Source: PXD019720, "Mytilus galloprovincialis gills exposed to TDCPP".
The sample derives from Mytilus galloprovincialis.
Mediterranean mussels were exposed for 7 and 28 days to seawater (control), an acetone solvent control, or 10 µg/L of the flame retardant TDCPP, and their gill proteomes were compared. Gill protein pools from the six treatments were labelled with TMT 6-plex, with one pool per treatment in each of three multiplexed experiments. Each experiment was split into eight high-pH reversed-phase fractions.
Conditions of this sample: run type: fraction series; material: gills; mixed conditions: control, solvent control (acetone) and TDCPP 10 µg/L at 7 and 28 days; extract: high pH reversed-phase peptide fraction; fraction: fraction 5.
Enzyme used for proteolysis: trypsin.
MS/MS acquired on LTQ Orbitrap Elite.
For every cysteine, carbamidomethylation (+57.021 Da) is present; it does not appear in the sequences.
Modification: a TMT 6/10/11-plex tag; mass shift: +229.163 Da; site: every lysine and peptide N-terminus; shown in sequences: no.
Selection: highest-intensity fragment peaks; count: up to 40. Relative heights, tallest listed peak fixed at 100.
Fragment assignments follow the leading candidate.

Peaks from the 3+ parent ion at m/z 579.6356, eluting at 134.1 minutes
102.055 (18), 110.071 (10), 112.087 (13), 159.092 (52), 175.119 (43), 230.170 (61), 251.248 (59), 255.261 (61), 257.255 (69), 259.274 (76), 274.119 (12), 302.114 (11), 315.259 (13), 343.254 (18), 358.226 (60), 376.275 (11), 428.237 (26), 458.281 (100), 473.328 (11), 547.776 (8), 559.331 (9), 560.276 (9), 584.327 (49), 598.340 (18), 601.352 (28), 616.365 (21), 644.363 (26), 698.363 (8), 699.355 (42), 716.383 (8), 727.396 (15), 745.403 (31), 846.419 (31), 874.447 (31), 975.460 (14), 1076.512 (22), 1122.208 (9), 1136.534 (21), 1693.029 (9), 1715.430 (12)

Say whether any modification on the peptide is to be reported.
None.

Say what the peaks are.
y1 +R (175.12); y5 (601.35); y6 +D (716.38); b1 +I (343.25); b2 +D (458.28); b3 +W (644.36); b4 +T (745.40); b5 +E (874.45); b7 +FD (1136.53); y3-NH3 (428.24); y5-NH3 (584.33); y6-H2O (698.36); y6-NH3 (699.36); y7-NH3 (846.42); y8-NH3 (975.46); y9-NH3 (1076.51); b4-H2O (727.40); a1 (315.26); a3 (616.37); DW-CO internal (274.12); DW internal (302.11); imm E (102.06); imm R-NH3 (112.09); imm W (159.09); whole tag (230.17)

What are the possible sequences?
IDWTEFDGVNRR
Posterior probability: 99%
Other candidates: none close

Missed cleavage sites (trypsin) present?
Yes; the enzyme missed 1, after R11.